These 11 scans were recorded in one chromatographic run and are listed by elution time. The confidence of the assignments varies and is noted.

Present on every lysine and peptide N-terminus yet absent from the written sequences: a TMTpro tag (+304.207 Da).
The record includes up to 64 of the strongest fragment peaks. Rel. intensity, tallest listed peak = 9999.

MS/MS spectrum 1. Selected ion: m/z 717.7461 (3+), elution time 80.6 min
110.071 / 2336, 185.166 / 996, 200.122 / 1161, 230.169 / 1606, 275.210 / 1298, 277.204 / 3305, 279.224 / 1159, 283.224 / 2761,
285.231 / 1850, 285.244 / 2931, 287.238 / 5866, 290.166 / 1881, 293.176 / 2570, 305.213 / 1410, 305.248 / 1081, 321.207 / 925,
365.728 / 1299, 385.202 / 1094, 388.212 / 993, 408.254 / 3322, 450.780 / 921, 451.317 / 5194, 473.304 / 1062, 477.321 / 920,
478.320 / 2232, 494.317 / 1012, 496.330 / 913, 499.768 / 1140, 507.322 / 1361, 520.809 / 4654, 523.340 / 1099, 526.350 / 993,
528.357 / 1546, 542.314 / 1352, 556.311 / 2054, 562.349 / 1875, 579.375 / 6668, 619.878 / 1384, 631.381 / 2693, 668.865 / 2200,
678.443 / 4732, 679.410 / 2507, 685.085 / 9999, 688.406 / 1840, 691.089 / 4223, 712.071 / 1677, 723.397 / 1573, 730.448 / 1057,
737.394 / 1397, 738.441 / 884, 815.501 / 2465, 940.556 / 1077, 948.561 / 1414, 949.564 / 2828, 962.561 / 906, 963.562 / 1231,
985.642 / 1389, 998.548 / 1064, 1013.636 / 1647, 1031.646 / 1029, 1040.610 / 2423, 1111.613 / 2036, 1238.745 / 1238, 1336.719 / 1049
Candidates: {"RS[Phospho]TVLGLPQHVQK": "low, 60%", "RST[Phospho]VLGLPQHVQK": "very low, 35%"}
Precursor neutral mass: 2150.216 Da
Assigned peaks (best match):
m/z 685.085: parent-H3PO4^3
m/z 579.375: y2
m/z 451.317: y1
m/z 678.443: y3
m/z 520.809: y6^2
m/z 408.254: y4^2
m/z 631.381: b3-H3PO4
m/z 815.501: y4
m/z 1040.610: y6
m/z 110.071: Imm-H
m/z 668.865: b9^2
m/z 556.311: b7^2
m/z 1111.613: b7
m/z 562.349: y2-NH3
m/z 688.406: b10-H3PO4^2
m/z 712.071: parent-NH3^3
m/z 1013.636: b7-H3PO4
m/z 305.213: cleaved tag
m/z 737.394: b10^2
m/z 619.878: b9-H3PO4^2
m/z 507.322: b7-H3PO4^2
m/z 365.728: b4-H3PO4^2
m/z 1238.745: b9-H3PO4
m/z 499.768: b6^2
m/z 730.448: b4-H3PO4
m/z 1336.719: b9
m/z 450.780: b6-H3PO4^2

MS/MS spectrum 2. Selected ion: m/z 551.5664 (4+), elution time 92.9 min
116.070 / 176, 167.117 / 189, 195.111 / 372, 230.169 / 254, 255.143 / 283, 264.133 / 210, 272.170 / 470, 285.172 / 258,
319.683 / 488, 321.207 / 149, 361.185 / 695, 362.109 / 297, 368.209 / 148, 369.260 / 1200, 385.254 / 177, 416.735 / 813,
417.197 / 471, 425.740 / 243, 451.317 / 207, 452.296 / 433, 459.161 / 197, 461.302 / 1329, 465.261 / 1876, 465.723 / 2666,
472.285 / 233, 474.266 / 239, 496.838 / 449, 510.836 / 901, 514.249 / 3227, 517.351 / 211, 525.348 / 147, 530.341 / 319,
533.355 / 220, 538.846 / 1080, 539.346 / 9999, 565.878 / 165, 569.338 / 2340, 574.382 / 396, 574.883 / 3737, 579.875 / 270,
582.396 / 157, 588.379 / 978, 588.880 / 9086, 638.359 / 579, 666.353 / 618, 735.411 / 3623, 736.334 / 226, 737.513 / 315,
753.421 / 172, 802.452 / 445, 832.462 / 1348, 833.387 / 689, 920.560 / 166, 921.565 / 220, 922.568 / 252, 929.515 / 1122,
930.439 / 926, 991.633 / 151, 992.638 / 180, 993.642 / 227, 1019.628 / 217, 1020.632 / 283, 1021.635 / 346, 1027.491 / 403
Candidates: {"KPSVGVPPPS[Phospho]PSLPR": "high, 99%"}
Molecular formula: C85[13C]14H166N21[15N]4O28P; Error: -2.6 ppm; Bond coverage: 12 of 14; Precursor neutral mass: 2202.236 Da
Assigned peaks:
m/z 539.346: b5^2
m/z 588.880: b6^2
m/z 735.411: y7-H3PO4
m/z 514.249: y9^2
m/z 465.723: y8^2
m/z 569.338: y5
m/z 465.261: y9-H3PO4^2
m/z 832.462: y8-H3PO4
m/z 461.302: b3^2
m/z 369.260: b1^2
m/z 929.515: y9-H3PO4
m/z 930.439: y8
m/z 510.836: b4^2
m/z 416.735: y8-H3PO4^2
m/z 833.387: y7
m/z 638.359: y6-H3PO4
m/z 319.683: y6-H3PO4^2
m/z 417.197: y7^2
m/z 272.170: y2
m/z 452.296: b3-H2O^2
m/z 1027.491: y9
m/z 195.111: int(PP)
m/z 530.341: b5-H2O^2
m/z 737.513: b1
m/z 362.109: int(PPS[Phospho])
m/z 255.143: y2-NH3
m/z 579.875: b6-H2O^2
m/z 285.172: y5^2
m/z 472.285: y4
m/z 736.334: y6
m/z 459.161: int(PPPS[Phospho])
m/z 167.117: int(PP-CO)
m/z 385.254: y3
m/z 368.209: y7-H3PO4^2

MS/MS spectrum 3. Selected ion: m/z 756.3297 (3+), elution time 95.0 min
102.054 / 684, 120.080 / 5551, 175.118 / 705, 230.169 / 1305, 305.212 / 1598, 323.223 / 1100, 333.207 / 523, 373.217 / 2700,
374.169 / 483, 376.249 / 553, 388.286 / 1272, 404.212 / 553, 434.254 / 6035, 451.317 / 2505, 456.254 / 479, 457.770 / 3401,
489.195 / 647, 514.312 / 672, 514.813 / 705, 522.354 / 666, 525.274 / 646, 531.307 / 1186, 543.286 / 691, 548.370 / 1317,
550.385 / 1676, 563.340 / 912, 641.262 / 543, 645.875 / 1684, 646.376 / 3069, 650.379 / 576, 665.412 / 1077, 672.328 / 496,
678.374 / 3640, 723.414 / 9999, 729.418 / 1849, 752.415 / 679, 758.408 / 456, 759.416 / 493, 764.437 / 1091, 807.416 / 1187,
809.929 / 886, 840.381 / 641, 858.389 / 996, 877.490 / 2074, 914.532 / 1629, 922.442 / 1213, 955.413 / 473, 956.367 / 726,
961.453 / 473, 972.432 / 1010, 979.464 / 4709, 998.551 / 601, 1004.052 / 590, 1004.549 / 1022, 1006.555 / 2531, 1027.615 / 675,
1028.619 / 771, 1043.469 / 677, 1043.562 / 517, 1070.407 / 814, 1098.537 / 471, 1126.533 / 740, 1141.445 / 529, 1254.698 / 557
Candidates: {"EPFEDGFANGEEST[Phospho]PTR": "fairly high, 90%", "EPFEDGFANGEES[Phospho]TPTR": "very low, 10%"}
Molecular formula: C88[13C]7H141N22[15N]2O38P; Error: -3.5 ppm; Bond coverage: 12 of 16; Precursor neutral mass: 2265.967 Da
Assigned peaks (best match):
m/z 434.254: b1
m/z 120.080: Imm-F
m/z 979.464: b6
m/z 678.374: b3
m/z 373.217: y3
m/z 305.212: cleaved tag
m/z 922.442: b5
m/z 807.416: b4
m/z 531.307: b2
m/z 972.432: y9-H3PO4
m/z 858.389: y8-H3PO4
m/z 1070.407: y9
m/z 1126.533: b7
m/z 956.367: y8
m/z 175.118: y1
m/z 543.286: y5-H3PO4
m/z 102.054: Imm-E
m/z 1043.469: y10-H3PO4
m/z 489.195: int(PFED)
m/z 650.379: a3
m/z 641.262: y5
m/z 1141.445: y10
m/z 672.328: y6-H3PO4
m/z 374.169: int(PFE)
m/z 456.254: y4-H3PO4
m/z 961.453: b6-H2O
m/z 1098.537: a7

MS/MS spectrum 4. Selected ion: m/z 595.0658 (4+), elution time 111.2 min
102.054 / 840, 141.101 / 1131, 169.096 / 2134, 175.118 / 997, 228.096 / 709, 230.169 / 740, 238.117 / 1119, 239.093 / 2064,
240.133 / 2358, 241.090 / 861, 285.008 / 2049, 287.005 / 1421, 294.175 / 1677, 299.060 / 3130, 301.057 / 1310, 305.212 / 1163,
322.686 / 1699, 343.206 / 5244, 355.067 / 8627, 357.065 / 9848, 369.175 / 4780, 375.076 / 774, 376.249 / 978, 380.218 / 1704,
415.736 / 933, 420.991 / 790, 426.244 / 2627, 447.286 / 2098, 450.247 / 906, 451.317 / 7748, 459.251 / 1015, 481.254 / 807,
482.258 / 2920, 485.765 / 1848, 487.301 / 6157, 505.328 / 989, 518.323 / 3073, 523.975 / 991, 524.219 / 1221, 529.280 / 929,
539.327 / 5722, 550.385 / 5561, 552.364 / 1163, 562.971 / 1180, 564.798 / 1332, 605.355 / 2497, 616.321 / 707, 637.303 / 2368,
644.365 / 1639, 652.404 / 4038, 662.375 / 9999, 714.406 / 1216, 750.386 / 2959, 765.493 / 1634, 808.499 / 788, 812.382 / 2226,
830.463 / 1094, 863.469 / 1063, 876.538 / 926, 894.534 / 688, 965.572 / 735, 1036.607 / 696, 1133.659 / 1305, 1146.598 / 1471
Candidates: {"AAASGPASASAPAAEILLT[Phospho]PAR": "high, 99%"}
Molecular formula: C94[13C]7H171N26[15N]2O35P; Error: -1.4 ppm; Bond coverage: 13 of 21; Precursor neutral mass: 2376.234 Da
Assigned peaks:
m/z 662.375: b5
m/z 539.327: y5-H3PO4
m/z 343.206: y3
m/z 369.175: int(PAAE)
m/z 652.404: y6-H3PO4
m/z 518.323: b3
m/z 750.386: y6
m/z 482.258: int(PAAEI)
m/z 426.244: y4-H3PO4
m/z 605.355: b4
m/z 637.303: y5
m/z 240.133: int(APA)
m/z 447.286: b2
m/z 644.365: b5-H2O
m/z 765.493: y7-H3PO4
m/z 1146.598: b11
m/z 1133.659: y11-H3PO4
m/z 524.219: y4
m/z 305.212: cleaved tag
m/z 830.463: b7
m/z 863.469: y7
m/z 175.118: y1
m/z 376.249: b1
m/z 102.054: Imm-E
m/z 965.572: y9-H3PO4
m/z 616.321: y11^2
m/z 1036.607: y10-H3PO4
m/z 894.534: y8-H3PO4

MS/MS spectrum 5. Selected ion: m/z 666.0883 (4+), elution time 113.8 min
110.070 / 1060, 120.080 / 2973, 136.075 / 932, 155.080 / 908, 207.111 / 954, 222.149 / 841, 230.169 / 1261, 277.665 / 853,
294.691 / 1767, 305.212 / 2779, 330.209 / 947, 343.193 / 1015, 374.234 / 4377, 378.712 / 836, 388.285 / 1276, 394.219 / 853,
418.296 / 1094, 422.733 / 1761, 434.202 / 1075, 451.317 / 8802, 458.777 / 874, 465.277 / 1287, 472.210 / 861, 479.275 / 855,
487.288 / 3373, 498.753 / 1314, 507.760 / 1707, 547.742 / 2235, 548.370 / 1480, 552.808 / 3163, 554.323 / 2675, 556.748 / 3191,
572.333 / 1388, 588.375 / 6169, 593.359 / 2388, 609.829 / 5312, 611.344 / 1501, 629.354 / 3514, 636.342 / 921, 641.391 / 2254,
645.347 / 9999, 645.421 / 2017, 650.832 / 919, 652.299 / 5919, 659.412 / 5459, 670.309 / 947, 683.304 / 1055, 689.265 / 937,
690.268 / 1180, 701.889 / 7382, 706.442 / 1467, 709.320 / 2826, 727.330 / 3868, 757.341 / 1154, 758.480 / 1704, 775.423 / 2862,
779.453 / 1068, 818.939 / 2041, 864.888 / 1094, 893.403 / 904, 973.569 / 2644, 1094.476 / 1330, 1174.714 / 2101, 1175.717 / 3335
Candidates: {"S[Phospho]PTGPSNSFLANMGGTVAHK": "high, 99%"}
Molecular formula: C100[13C]14H184N27[15N]4O37PS; Error: -1.4 ppm; Bond coverage: 15 of 19; Precursor neutral mass: 2660.324 Da
Assigned peaks:
m/z 645.347: y10^2
m/z 451.317: y1
m/z 701.889: y11^2
m/z 588.375: y2
m/z 652.299: b3-H2O
m/z 659.412: y3
m/z 609.829: y9^2
m/z 727.330: b4
m/z 629.354: b4-H3PO4
m/z 487.288: y7^2
m/z 552.808: y8^2
m/z 120.080: Imm-F
m/z 775.423: y12^2
m/z 709.320: b4-H2O
m/z 305.212: cleaved tag
m/z 973.569: y7
m/z 818.939: y13^2
m/z 294.691: y2^2
m/z 758.480: y4
m/z 572.333: b3-H3PO4
m/z 1094.476: b8-H2O
m/z 110.070: Imm-H
m/z 330.209: y3^2
m/z 670.309: b3
m/z 636.342: y10-H2O^2
m/z 155.080: int(GP)
m/z 893.403: b6-H2O
m/z 458.777: y6^2
m/z 472.210: b1

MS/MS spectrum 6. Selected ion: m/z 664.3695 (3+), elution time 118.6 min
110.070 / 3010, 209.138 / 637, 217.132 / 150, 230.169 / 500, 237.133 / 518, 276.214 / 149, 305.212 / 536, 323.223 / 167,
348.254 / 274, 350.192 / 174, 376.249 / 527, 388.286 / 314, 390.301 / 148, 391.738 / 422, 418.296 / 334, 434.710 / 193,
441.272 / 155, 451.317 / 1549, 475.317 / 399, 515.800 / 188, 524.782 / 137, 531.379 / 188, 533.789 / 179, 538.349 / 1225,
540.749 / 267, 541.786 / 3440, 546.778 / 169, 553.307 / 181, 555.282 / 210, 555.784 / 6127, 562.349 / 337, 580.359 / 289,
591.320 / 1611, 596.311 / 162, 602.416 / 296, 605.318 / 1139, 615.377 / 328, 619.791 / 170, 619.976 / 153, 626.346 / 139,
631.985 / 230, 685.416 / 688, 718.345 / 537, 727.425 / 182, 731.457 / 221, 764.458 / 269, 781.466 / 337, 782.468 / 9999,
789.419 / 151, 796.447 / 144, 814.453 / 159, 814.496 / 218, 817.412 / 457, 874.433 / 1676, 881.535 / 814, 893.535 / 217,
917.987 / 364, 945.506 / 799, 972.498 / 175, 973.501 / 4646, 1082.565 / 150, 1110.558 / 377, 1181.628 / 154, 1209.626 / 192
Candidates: {"AVY[Phospho]VGVHVPFSK": "high, 99%"}
Molecular formula: C79[13C]14H146N17[15N]4O24P; Error: -3.6 ppm; Bond coverage: 11 of 11; Precursor neutral mass: 1990.087 Da
Assigned peaks:
m/z 782.468: y4
m/z 555.784: b7^2
m/z 973.501: b6
m/z 110.070: Imm-H
m/z 874.433: b5
m/z 451.317: y1
m/z 538.349: y2
m/z 605.318: b8^2
m/z 881.535: y5
m/z 945.506: a6
m/z 685.416: y3
m/z 209.138: int(VH-CO)
m/z 718.345: b3
m/z 305.212: cleaved tag
m/z 376.249: b1
m/z 237.133: int(VH)
m/z 817.412: b4
m/z 391.738: y4^2
m/z 475.317: b2
m/z 1110.558: b7
m/z 348.254: a1
m/z 764.458: y4-H2O
m/z 1209.626: b8
m/z 546.778: b7-H2O^2
m/z 596.311: b8-H2O^2
m/z 441.272: y5^2
m/z 1181.628: a8
m/z 789.419: a4
m/z 1082.565: a7

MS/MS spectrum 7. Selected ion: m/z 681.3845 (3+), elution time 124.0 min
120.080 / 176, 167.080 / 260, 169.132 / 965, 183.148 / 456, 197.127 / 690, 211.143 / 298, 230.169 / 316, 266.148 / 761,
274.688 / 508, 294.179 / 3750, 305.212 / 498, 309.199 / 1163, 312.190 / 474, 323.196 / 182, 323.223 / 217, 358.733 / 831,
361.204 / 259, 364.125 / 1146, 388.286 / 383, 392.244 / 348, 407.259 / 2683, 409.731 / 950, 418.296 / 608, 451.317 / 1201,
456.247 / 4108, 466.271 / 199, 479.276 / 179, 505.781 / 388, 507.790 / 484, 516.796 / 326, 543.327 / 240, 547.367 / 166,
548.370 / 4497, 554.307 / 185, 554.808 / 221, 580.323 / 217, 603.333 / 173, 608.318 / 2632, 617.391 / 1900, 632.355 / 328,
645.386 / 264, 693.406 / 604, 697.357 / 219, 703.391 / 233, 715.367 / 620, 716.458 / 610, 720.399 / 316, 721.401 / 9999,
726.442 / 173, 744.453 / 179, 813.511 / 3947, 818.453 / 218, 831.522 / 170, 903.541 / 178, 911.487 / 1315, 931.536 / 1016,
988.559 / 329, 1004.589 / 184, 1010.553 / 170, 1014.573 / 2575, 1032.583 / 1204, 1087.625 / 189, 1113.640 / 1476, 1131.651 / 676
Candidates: {"SSELPLTVPVS[Phospho]PK": "high, 99%"}
Molecular formula: C77[13C]14H155N16[15N]4O29P; Error: -2.0 ppm; Bond coverage: 11 of 12; Precursor neutral mass: 2041.132 Da
Assigned peaks:
m/z 721.401: b4
m/z 548.370: y2
m/z 456.247: y5^2
m/z 813.511: y5-H3PO4
m/z 294.179: int(PLT-H2O)
m/z 407.259: y5-H3PO4^2
m/z 608.318: b3
m/z 1014.573: b7-H2O
m/z 617.391: y3-H3PO4
m/z 1113.640: b8-H2O
m/z 911.487: y5
m/z 1032.583: b7
m/z 451.317: y1
m/z 309.199: y3-H3PO4^2
m/z 364.125: int(PVS[Phospho])
m/z 931.536: b6
m/z 169.132: int(VP-CO)
m/z 358.733: y4-H3PO4^2
m/z 197.127: int(VP)
m/z 1131.651: b8
m/z 715.367: y3
m/z 716.458: y4-H3PO4
m/z 693.406: a4
m/z 274.688: y2^2
m/z 305.212: cleaved tag
m/z 312.190: int(PLT)
m/z 183.148: int(LP-CO)
m/z 505.781: y6^2
m/z 392.244: b1
m/z 211.143: int(LP)
m/z 703.391: b4-H2O
m/z 697.357: y3-H2O
m/z 818.453: b5
m/z 580.323: a3
m/z 1004.589: a7
m/z 479.276: b2
m/z 903.541: a6
m/z 1010.553: y6

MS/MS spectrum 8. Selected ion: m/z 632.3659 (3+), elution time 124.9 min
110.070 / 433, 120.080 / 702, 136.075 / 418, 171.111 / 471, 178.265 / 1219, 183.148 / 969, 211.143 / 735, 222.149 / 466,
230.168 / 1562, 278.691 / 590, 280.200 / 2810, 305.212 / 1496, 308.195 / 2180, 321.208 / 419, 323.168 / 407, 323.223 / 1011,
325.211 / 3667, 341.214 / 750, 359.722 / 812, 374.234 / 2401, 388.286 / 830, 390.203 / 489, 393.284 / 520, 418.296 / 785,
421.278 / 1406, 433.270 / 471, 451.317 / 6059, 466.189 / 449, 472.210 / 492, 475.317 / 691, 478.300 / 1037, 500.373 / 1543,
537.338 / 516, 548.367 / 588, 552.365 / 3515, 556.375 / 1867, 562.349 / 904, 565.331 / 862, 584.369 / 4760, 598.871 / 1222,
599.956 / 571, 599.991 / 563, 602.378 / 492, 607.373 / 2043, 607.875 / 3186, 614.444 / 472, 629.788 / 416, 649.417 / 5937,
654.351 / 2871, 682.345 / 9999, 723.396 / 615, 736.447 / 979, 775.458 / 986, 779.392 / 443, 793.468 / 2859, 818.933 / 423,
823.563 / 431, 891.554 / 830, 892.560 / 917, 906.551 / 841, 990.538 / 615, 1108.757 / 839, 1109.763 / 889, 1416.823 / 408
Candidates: {"S[Phospho]PLPPILGSPTK": "high, 99%"}
Molecular formula: C72[13C]14H146N15[15N]4O25P; Error: -3.5 ppm; Bond coverage: 9 of 11; Precursor neutral mass: 1894.076 Da
Assigned peaks:
m/z 682.345: b3
m/z 451.317: y1
m/z 649.417: y3
m/z 584.369: b3-H3PO4
m/z 325.211: y3^2
m/z 552.365: y2
m/z 654.351: a3
m/z 793.468: y5
m/z 308.195: int(PLP)
m/z 607.373: y9^2
m/z 305.212: cleaved tag
m/z 421.278: int(LPPI)
m/z 478.300: int(PPILG)
m/z 775.458: y5-H2O
m/z 736.447: y4
m/z 183.148: int(PL-CO)
m/z 892.560: b6-H3PO4 iso1
m/z 565.331: int(PPILGS)
m/z 906.551: y6
m/z 891.554: b6-H3PO4
m/z 359.722: y4-H2O^2
m/z 211.143: int(PL)
m/z 472.210: b1
m/z 171.111: int(LG)
m/z 779.392: b4

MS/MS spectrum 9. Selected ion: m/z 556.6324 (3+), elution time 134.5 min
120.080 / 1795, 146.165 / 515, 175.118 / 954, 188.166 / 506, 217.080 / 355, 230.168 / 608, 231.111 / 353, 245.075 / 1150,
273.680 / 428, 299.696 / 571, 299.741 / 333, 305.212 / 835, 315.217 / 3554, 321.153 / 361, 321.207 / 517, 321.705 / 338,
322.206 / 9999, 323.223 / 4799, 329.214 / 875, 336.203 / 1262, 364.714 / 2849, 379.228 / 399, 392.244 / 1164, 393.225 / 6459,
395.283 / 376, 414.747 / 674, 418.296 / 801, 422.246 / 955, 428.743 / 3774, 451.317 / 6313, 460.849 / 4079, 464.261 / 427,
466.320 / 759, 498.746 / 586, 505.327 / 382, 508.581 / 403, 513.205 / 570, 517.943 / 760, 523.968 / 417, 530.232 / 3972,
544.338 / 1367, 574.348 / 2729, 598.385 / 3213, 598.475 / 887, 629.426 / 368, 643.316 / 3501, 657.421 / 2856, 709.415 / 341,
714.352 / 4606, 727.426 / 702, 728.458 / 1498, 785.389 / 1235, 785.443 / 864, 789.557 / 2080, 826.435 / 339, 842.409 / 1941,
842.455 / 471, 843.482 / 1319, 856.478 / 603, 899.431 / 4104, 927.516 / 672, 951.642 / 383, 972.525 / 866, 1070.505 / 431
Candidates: {"LGS[Phospho]LADEFK": "high, 98%"}
Molecular formula: C60[13C]14H121N12[15N]4O24P; Error: -4.5 ppm; Bond coverage: 5 of 8; Precursor neutral mass: 1666.875 Da
Assigned peaks:
m/z 451.317: y1
m/z 598.385: y2
m/z 657.421: b4-H3PO4
m/z 120.080: Imm-F
m/z 728.458: b5-H3PO4
m/z 544.338: b3-H3PO4
m/z 843.482: b6-H3PO4
m/z 972.525: b7-H3PO4
m/z 305.212: cleaved tag
m/z 418.296: b1
m/z 727.426: y3
m/z 299.696: y2^2
m/z 842.455: y4
m/z 1070.505: b7
m/z 523.968: parent-H3PO4^3
m/z 709.415: y3-H2O
m/z 826.435: b5

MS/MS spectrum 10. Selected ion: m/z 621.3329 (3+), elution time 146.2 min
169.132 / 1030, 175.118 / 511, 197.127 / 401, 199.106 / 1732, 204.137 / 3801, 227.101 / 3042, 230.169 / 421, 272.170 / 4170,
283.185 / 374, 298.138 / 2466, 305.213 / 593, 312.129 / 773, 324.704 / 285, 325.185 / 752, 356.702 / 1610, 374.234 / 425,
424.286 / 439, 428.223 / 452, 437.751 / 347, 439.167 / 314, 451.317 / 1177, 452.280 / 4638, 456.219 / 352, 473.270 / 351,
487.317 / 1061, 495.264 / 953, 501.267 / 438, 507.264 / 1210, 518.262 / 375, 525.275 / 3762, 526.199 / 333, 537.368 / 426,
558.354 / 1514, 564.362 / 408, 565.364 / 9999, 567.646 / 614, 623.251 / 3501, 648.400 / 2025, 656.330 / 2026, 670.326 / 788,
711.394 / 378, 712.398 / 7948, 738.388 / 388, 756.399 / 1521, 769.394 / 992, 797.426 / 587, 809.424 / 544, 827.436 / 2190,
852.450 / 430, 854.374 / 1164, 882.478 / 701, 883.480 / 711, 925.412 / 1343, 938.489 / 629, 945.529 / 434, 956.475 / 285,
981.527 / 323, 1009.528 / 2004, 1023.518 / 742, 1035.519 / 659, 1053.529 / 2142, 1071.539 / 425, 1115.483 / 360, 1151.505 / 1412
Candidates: {"S[Phospho]IAPVQLVNFAYR": "medium, 70%"}
Precursor neutral mass: 1860.977 Da
Assigned peaks:
m/z 656.330: b3
m/z 558.354: b3-H3PO4
m/z 487.317: b2-H3PO4
m/z 769.394: y6
m/z 670.326: y5
m/z 883.480: y7 iso1
m/z 882.478: y7
m/z 305.213: cleaved tag
m/z 175.118: y1
m/z 852.450: b5

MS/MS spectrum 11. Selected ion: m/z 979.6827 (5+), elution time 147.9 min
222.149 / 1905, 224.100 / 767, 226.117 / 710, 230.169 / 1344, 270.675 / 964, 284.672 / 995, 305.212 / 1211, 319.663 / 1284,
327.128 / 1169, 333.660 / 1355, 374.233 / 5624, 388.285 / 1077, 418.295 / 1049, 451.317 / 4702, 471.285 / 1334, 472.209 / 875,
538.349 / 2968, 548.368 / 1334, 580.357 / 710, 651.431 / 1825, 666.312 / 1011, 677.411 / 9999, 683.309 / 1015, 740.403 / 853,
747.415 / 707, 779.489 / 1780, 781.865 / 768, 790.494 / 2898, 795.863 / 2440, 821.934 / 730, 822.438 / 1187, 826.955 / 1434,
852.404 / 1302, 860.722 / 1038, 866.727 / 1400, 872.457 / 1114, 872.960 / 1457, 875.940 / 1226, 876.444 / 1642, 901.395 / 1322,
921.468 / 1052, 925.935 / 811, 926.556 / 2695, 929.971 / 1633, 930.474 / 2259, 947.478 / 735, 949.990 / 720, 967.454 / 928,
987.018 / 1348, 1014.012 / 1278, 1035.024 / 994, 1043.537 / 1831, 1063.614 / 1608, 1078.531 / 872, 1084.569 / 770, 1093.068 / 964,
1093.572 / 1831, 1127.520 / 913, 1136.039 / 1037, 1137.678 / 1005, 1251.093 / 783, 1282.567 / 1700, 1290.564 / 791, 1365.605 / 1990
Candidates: {"S[Phospho]PPPPEEEAKDEEEDQTLVNLDTYTSDLHFQISK": "fairly high, 90%"}
Molecular formula: C193[13C]21H333N44[15N]6O77P; Error: -3.5 ppm; Bond coverage: 15 of 33; Precursor neutral mass: 4893.377 Da
Assigned peaks:
m/z 451.317: y1
m/z 538.349: y2
m/z 926.556: y5
m/z 930.474: y13^2 iso1
m/z 1043.537: y15^2
m/z 1093.572: y16^2 iso1
m/z 651.431: y3
m/z 779.489: y4
m/z 876.444: b10^2 iso1
m/z 929.971: y13^2
m/z 1063.614: y6
m/z 872.960: y12^2 iso1
m/z 826.955: b10-H3PO4^2
m/z 471.285: b2-H3PO4
m/z 875.940: b10^2
m/z 305.212: cleaved tag
m/z 822.438: y11^2 iso1
m/z 872.457: y12^2
m/z 666.312: b3
m/z 1035.024: y15-NH3^2
m/z 1093.068: y16^2
m/z 472.209: b1
m/z 740.403: y10^2
m/z 1290.564: b17-NH3^2
m/z 821.934: y11^2

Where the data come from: Sample conditions: fraction: 7. The sample was digested using trypsin. For these spectra the fragmentation method was HCD.